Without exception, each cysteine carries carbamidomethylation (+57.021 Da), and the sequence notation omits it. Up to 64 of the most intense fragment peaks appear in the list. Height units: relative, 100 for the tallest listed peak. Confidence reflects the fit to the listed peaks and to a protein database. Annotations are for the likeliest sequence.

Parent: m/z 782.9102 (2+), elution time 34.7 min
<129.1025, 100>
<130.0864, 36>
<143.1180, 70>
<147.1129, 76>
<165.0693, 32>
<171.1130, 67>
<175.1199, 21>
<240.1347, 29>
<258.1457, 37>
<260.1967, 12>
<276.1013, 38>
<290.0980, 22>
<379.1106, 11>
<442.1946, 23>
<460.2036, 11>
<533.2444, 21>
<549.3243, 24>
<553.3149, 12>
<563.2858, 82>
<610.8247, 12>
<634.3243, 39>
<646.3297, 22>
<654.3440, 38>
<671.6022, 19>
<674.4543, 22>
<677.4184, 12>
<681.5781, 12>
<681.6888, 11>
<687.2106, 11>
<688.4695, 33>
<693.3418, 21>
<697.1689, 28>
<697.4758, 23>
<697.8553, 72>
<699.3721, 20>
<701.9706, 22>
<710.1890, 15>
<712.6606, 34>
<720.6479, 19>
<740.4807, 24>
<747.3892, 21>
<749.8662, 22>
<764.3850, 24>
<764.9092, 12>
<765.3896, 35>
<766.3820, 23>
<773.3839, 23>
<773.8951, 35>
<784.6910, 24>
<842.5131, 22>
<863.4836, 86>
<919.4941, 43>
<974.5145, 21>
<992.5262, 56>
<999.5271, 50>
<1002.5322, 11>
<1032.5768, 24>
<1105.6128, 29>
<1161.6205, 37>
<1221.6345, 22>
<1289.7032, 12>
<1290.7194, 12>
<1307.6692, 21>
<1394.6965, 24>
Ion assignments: -
Peptide: no peptide assigned
Measured neutral mass: 1563.806 Da

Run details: The study's record names Homo sapiens and Mus musculus. The sample: strain: hiPSC-derived induced neurons; material: induced neurons; time: 3 weeks; extract: postsynaptic density fraction. Protease used: trypsin. For these measurements the instrument was Q Exactive and fragmentation was done by HCD.